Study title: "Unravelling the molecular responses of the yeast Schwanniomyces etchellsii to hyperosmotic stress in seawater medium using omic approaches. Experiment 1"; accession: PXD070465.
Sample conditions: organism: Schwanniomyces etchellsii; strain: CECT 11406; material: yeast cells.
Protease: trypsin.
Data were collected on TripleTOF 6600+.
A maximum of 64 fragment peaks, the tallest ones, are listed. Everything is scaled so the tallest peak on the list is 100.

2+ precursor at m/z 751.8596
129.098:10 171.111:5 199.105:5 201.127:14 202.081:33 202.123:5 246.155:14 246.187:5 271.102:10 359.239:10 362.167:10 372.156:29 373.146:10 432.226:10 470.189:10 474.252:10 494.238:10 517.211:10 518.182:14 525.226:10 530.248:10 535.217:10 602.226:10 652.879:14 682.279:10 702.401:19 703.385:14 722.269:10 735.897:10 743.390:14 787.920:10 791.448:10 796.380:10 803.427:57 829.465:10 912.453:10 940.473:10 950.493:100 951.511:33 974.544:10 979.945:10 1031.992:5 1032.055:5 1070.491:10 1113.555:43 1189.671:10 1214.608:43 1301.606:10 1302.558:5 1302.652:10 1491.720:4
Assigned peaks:
202.081	b2
246.155	y2
271.102	b3-H2O
359.239	y3
372.156	b4-H2O
535.217	b5-H2O
682.279	b6-H2O
803.427	y7
950.493	y8
1113.555	y9
1214.608	y10
Rank 1: SNSTYFTDLDLAR
Est. probability: 99%
Modified residues: none
Formula: C65H99N17O24
Theoretical neutral mass: 1501.7049 Da
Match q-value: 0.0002
Precursor neutral mass: 1501.705 Da
Residues the ladder does not order: S1-N2, T7-D10, A12-R13